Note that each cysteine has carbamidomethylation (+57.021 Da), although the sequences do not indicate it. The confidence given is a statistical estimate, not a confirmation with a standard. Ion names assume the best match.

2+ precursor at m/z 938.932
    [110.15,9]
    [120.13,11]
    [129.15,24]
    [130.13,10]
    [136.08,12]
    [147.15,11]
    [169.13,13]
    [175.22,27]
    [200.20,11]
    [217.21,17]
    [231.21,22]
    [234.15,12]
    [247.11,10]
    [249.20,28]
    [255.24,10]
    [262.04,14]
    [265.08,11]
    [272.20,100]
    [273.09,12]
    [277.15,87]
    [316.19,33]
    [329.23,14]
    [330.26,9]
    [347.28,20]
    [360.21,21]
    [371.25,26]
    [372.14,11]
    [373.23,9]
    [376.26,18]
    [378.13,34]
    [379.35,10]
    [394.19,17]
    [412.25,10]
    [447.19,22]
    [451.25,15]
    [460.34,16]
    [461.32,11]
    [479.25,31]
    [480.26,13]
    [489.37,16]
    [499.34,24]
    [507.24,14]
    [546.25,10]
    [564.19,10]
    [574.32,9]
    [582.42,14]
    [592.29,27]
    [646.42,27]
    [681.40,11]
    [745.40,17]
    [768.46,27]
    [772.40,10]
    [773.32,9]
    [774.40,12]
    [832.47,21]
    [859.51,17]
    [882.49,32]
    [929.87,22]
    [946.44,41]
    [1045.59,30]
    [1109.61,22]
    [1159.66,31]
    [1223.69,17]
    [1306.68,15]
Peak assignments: 175.22: y1, 272.20: y2, 371.25: y3, 499.34: y4, 646.42: y5, 745.40: y6, 832.47: y7, 946.44: y8, 1109.61: y9, 1223.69: y10, 882.49: y14(2+), 277.15: b2, 378.13: b3, 507.24: b4, 768.46: b6, 1045.59: b8, 360.21: b3-18, 249.20: a2, 479.25: a4, 929.87: precursor-18(2+), 120.13: imm F, 136.08: imm Y
Candidate: LM(diox)TEFNYNSVM(ox)QVPR
Est. probability: 90%
Lower-ranked matches: none
Theoretical neutral mass: 1875.8495 Da
Order not fixed by the main ion series: none

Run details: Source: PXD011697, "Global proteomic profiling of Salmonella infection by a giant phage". Recorded for this sample: organism: Salmonella enterica serovar Typhimurium; material: cells; medium: M9CA medium with glucose. Enzymatic digestion was performed using trypsin. Recorded on Orbitrap Fusion Lumos. Fragment masses are of low resolution, good to about 0.5 m/z.